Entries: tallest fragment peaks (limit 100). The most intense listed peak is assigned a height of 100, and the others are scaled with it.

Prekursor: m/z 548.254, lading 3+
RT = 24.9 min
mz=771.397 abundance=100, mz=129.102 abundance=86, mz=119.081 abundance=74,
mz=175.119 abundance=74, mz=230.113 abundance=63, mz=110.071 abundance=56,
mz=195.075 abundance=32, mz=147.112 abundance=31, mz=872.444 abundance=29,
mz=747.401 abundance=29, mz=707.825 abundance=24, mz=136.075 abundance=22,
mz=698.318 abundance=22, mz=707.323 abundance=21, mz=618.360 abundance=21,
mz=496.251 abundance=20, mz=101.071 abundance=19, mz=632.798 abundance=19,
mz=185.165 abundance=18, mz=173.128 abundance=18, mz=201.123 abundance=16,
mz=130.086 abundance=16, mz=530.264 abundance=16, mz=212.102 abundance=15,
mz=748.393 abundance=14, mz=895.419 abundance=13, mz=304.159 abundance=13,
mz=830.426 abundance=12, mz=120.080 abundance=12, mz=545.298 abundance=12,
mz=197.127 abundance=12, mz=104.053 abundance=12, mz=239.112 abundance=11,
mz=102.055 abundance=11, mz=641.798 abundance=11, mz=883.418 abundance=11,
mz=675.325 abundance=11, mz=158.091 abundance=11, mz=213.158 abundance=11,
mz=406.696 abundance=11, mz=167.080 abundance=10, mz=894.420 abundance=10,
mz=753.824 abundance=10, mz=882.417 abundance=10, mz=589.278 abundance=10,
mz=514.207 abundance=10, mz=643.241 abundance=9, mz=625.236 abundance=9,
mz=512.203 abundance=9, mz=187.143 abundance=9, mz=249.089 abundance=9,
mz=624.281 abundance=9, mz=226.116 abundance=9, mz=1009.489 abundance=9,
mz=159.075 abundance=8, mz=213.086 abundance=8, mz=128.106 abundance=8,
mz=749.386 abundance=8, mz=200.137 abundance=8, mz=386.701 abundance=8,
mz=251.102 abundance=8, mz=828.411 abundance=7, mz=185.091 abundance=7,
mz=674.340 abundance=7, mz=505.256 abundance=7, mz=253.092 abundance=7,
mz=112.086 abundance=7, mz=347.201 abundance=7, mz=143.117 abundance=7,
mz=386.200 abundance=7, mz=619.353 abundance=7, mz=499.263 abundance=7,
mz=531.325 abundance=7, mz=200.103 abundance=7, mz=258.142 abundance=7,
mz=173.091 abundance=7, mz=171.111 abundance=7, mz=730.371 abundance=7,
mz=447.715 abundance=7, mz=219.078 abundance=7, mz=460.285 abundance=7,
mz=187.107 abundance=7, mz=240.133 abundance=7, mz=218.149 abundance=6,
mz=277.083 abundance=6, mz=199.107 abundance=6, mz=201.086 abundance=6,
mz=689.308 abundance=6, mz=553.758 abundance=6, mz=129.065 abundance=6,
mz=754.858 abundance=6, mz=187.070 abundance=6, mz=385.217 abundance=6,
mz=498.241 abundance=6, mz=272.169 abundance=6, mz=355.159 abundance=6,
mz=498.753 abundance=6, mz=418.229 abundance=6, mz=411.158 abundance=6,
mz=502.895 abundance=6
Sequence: TQMSADHTPEQIER - confident
Modified residues: none; Formula: C66H107N21O26S; Calculated monoisotopic mass: 1641.7417 Da; Share of listed intensity explained: 41%; Precursor neutral mass: 1641.740 Da
Matched peaks: 101.07: imm(Q); 102.06: imm(E); 104.05: imm(M); 110.07: imm(H); 112.09: imm(R-NH3); 158.09: y(1)-NH3; 175.12: y(1); 212.10: b(2)-H2O; 213.09: b(2)-NH3; 230.11: b(2); 304.16: y(2); 355.16: int. PEQ; 386.20: y(6) 2+; 411.16: int. SADH; 496.25: y(8)-H2O 2+; 505.26: y(8) 2+; 545.30: y(4); 553.76: y(9)-H2O 2+; 589.28: y(10)-H2O 2+; 632.80: y(11)-H2O 2+; 641.80: y(11) 2+; 674.34: y(5); 698.32: y(12)-H2O 2+; 707.32: y(12) 2+; 707.83: y(12) 2+ isotope; 771.40: y(6); 872.44: y(7); 1009.49: y(8)

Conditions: Digestion protease: trypsin. The instrument used was Q Exactive HF.